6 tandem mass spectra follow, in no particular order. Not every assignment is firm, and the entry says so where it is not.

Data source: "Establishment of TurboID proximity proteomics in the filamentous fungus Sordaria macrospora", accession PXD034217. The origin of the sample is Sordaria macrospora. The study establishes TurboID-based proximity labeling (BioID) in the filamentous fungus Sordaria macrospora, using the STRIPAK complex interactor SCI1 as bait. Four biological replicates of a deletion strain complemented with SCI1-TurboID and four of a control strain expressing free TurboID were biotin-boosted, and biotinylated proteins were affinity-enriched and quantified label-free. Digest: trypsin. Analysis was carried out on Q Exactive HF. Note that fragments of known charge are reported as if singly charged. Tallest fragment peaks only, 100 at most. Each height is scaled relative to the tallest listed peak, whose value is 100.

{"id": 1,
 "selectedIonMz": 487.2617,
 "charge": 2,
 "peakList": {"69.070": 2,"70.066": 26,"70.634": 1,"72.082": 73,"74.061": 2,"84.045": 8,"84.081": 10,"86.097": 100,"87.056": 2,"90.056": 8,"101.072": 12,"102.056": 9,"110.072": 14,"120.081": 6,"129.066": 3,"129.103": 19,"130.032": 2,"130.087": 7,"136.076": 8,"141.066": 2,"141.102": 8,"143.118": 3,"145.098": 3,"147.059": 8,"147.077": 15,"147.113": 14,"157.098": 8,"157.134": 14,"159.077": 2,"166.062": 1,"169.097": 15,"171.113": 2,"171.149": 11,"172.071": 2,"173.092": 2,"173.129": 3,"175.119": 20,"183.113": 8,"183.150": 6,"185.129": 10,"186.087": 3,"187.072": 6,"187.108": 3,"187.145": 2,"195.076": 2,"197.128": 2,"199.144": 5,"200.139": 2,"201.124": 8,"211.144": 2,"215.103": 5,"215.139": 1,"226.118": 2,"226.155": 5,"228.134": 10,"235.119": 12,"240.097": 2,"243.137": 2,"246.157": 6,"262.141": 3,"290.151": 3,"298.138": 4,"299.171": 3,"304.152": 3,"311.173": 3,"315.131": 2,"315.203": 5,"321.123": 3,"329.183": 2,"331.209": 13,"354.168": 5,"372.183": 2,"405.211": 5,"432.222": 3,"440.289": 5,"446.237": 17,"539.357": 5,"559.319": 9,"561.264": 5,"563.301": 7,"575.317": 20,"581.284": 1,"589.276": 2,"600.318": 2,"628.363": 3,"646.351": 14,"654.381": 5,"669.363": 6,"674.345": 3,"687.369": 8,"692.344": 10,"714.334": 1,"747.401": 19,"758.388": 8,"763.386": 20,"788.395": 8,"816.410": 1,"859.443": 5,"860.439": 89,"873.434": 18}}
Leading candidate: VQALEQER picked at isotope +1, moderate
Peak identities: {"72.082": "Imm-V", "84.045": "Imm-E-H2O", "86.097": "Imm-L/I", "101.072": "Imm-Q", "102.056": "Imm-E", "175.119": "y1", "200.139": "a2", "228.134": "b2", "299.171": "b3", "432.222": "y3", "561.264": "y4", "669.363": "b6", "674.345": "y5", "873.434": "y7"}

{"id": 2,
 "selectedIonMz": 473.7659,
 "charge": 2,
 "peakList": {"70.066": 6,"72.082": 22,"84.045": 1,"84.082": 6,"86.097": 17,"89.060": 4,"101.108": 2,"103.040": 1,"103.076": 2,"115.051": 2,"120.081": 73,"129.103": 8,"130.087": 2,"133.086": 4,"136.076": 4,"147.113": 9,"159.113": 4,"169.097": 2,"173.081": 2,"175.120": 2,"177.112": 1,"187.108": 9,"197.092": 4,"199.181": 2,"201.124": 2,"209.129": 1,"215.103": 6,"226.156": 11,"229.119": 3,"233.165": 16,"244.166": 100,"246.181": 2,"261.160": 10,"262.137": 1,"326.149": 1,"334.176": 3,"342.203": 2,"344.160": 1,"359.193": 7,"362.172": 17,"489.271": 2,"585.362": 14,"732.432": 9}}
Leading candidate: (fo)-SVFIIDPK, moderate; or S(fo)VFIIDPK, very low
Peak identities (first sequence): {"70.066": "Imm-P", "72.082": "Imm-V", "84.082": "Imm-K-NH3", "86.097": "Imm-L/I", "101.108": "Imm-K", "120.081": "Imm-F", "129.103": "y1-H2O", "130.087": "y1-NH3", "147.113": "y1", "187.108": "a2", "197.092": "b2-H2O", "201.124": "int ID-CO", "215.103": "b2", "226.156": "y2-H2O", "229.119": "int ID", "233.165": "int FI-CO", "244.166": "y2", "261.160": "int FI", "334.176": "a3", "342.203": "int IID", "344.160": "b3-H2O", "359.193": "y3", "362.172": "b3", "489.271": "int FIID", "585.362": "y5", "732.432": "y6"}

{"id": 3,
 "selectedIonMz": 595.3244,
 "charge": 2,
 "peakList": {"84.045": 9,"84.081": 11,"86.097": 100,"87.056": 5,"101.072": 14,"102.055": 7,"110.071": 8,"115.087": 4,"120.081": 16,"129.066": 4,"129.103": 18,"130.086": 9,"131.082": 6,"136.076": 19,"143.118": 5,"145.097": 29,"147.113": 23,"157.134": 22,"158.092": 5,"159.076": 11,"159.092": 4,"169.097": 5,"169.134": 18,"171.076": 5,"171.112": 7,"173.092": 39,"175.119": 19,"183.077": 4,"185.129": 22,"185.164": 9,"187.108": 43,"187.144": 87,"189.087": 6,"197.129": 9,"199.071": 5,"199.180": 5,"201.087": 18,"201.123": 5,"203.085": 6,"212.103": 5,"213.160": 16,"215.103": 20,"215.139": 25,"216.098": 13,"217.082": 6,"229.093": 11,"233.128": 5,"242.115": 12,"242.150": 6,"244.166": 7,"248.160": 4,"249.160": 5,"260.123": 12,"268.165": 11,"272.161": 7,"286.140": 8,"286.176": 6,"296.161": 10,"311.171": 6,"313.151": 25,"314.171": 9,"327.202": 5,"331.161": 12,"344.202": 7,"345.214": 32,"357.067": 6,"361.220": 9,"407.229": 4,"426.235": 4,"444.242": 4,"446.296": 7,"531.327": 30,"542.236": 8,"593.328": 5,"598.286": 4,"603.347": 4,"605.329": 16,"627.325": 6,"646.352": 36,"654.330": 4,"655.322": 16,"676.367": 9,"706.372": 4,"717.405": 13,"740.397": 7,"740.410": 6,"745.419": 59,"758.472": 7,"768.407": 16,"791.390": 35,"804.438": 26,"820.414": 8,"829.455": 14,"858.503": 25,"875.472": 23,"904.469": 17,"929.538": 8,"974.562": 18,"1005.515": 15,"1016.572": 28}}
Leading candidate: LATLDS(fo)SIVSR, very low; or LATLDSS(fo)IVSR, very low
Peak identities (first sequence): {"86.097": "Imm-L/I", "157.134": "a2", "158.092": "y1-NH3", "175.119": "y1", "185.129": "b2", "268.165": "b3-H2O", "286.176": "b3", "361.220": "y3", "676.367": "y6", "791.390": "y7", "904.469": "y8", "1005.515": "y9"}

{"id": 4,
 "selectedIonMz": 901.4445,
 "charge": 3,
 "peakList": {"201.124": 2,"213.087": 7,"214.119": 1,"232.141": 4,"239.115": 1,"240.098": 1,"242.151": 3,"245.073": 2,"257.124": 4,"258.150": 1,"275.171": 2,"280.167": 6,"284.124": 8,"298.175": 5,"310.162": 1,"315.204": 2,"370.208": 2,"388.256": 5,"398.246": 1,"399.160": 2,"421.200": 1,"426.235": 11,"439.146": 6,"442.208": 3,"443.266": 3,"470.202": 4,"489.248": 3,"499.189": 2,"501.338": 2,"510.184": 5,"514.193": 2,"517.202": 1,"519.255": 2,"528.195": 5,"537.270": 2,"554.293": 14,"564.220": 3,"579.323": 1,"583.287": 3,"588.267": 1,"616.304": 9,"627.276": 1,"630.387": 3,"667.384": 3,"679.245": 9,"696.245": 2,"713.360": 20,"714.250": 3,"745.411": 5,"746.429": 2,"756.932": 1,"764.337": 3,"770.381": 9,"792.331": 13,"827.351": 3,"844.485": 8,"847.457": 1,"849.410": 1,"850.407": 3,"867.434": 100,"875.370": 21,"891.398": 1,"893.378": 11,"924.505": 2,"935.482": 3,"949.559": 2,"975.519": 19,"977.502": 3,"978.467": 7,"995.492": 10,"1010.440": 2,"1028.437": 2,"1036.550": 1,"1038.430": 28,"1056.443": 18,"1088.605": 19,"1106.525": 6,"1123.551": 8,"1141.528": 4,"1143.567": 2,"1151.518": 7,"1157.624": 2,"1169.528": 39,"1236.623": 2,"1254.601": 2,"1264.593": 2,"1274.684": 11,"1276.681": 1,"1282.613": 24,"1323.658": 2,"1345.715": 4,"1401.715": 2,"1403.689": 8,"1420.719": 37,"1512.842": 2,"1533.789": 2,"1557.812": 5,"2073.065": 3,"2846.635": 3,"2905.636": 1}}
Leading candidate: (fo)-HPWDDITYLLPSLQQPGPPGTEGR, low
Peak identities: {"201.124": "int SL", "232.141": "y2", "242.151": "int LQ", "257.124": "int QQ", "280.167": "int LPS-H2O", "298.175": "int LPS", "370.208": "int LQQ", "421.200": "a3", "426.235": "int PSLQ", "489.248": "y10-H2O++", "514.193": "int PWDD", "519.255": "y5", "554.293": "int PSLQQ", "564.220": "b4", "616.304": "y6", "627.276": "int PWDDI", "679.245": "b5", "713.360": "y7", "764.337": "a6", "770.381": "y8", "792.331": "b6", "850.407": "y9-NH3", "867.434": "y9", "875.370": "b7-H2O", "893.378": "b7", "978.467": "y10-NH3", "995.492": "y10", "1038.430": "b8-H2O", "1056.443": "b8", "1106.525": "y11-NH3", "1123.551": "y11", "1141.528": "a9", "1151.518": "b9-H2O", "1169.528": "b9", "1236.623": "y12", "1282.613": "b10", "1323.658": "y13", "1403.689": "y14-NH3", "1420.719": "y14", "1533.789": "y15"}

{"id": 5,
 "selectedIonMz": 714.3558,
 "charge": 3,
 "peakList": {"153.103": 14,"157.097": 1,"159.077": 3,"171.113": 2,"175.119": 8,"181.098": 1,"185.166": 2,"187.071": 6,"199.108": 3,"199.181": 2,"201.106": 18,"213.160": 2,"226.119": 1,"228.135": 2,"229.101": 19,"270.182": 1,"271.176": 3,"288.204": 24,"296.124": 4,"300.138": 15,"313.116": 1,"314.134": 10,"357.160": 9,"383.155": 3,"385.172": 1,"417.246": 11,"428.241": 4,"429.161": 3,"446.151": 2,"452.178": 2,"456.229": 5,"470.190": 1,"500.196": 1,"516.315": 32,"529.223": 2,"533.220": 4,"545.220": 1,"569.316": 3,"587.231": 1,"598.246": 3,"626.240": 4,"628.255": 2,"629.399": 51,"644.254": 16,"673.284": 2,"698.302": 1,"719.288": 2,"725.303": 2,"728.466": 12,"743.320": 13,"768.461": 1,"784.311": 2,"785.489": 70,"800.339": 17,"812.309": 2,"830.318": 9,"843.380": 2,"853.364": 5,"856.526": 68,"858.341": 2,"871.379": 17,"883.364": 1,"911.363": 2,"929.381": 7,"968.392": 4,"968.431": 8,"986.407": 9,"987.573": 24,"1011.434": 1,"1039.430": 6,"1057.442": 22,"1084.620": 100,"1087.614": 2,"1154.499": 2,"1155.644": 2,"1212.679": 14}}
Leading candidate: ADPTDSS(fo)QVGAPMAGVLVELR, moderate; or ADPTDS(fo)SQVGAPMAGVLVELR, very low
Peak identities (first sequence): {"157.097": "int VG", "159.077": "a2", "171.113": "int PT-CO", "175.119": "y1", "181.098": "int PT-H2O", "185.166": "int VL-CO", "187.071": "b2", "199.108": "int PT", "201.106": "int PM-CO", "213.160": "int VL", "226.119": "int GAP", "228.135": "int QV", "229.101": "int PM", "270.182": "int GVL", "271.176": "y2-NH3", "288.204": "y2", "296.124": "int DPT-H2O", "300.138": "int APM", "314.134": "int DPT", "357.160": "int GAPM", "385.172": "b4", "417.246": "y3", "429.161": "int DPTD", "446.151": "int DSS(fo)Q", "456.229": "int PMAGV", "500.196": "b5", "516.315": "y4", "569.316": "int PMAGVL", "587.231": "b6", "629.399": "y5", "644.254": "int PTDSS(fo)Q", "728.466": "y6", "768.461": "y7-NH3", "785.489": "y7", "812.309": "b8-H2O", "830.318": "b8", "856.526": "y8", "929.381": "b9", "968.392": "b10-H2O", "986.407": "b10", "987.573": "y9", "1039.430": "b11-H2O", "1057.442": "b11", "1084.620": "y10", "1154.499": "b12", "1212.679": "y12"}

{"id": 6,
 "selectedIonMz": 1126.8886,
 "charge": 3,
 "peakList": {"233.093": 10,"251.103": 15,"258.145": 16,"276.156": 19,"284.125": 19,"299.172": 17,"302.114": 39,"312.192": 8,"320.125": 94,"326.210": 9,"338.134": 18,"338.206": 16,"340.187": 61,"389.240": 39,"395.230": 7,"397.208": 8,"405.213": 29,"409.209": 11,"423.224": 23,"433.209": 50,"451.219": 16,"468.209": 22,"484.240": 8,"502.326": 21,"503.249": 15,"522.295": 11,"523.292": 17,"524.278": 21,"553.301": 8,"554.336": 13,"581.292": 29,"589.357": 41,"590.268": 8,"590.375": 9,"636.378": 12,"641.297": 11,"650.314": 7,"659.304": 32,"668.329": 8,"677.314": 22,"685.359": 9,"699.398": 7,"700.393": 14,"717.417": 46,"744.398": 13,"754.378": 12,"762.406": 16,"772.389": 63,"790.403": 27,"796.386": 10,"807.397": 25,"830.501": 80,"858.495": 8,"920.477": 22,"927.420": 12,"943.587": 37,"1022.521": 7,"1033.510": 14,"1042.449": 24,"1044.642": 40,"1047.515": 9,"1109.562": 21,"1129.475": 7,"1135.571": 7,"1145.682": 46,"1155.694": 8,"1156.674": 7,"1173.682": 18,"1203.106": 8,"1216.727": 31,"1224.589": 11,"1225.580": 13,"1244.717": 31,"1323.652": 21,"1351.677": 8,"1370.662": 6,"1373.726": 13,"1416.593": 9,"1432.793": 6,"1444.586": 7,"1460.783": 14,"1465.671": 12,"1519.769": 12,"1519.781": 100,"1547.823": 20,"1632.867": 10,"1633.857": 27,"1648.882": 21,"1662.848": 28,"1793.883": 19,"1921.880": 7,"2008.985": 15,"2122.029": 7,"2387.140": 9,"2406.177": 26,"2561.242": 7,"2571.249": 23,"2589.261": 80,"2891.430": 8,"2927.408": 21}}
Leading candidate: YSSIPEIPSPADLSQMDS(fo)SEATTLLQSLLEK, low; or YSSIPEIPSPADLSQMDSS(fo)EATTLLQSLLEK, very low; or YSSIPEIPSPADLSQMDSSEAT(fo)TLLQSLLEK, very low
Peak identities (first sequence): {"233.093": "b2-H2O", "251.103": "b2", "258.145": "y2-H2O", "276.156": "y2", "284.125": "int PAD", "320.125": "b3-H2O", "338.134": "b3", "340.187": "int IPE", "389.240": "y3", "395.230": "int IPSP", "397.208": "int PADL", "423.224": "a4", "433.209": "b4-H2O", "451.219": "b4", "468.209": "int PSPAD", "484.240": "int PADLS", "502.326": "y4", "581.292": "int PSPADL", "589.357": "y5", "659.304": "b6-H2O", "677.314": "b6", "699.398": "y6-H2O", "700.393": "y6-NH3", "717.417": "y6", "762.406": "a7", "772.389": "b7-H2O", "790.403": "b7", "830.501": "y7", "943.587": "y8", "1044.642": "y9", "1145.682": "y10", "1203.106": "y22++", "1216.727": "y11", "1351.677": "y25++", "1432.793": "y13", "1547.823": "y14", "1662.848": "y15", "1793.883": "y16", "2008.985": "y18", "2571.249": "y24-H2O", "2589.261": "y24"}